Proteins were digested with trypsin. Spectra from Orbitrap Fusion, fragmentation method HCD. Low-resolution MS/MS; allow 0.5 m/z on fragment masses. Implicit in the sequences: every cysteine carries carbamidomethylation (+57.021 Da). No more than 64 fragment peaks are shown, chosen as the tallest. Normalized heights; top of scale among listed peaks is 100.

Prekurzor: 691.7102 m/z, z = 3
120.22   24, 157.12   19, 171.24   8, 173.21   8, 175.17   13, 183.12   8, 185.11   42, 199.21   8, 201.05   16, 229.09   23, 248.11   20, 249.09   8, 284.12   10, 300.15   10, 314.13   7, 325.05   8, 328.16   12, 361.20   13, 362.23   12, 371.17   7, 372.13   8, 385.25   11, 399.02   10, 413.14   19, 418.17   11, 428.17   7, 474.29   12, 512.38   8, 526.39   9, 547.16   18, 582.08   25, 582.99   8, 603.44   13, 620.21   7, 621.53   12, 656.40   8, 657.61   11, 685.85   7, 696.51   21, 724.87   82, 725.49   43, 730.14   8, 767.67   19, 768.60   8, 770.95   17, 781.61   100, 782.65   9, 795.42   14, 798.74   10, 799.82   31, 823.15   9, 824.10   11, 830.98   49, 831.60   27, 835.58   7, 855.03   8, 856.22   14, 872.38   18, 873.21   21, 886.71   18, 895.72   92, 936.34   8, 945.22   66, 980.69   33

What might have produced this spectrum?
  LAVEVLGWLAADEDRLFR (99%)

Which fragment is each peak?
{"imm. F": 120.22, "a2 or y1-H2O": 157.12, "y1": 175.17, "b2": 185.11, "b3": 284.12, "a4": 385.25, "b4": 413.14, "y3-NH3 or y6^2": 418.17, "b5": 512.38, "y9^2": 547.16, "y10^2": 603.44, "b12^2": 620.21, "parent-H2O^3": 685.85, "y11^2": 696.51, "y12^2": 724.87, "y13^2": 781.61, "y14^2": 830.98, "y6": 835.58, "y15^2": 895.72, "y16^2": 945.22, "y17^2": 980.69}

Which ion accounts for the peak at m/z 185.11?
At m/z 185.11: b2, corresponding to the first 2 residues (LA), charge 1+.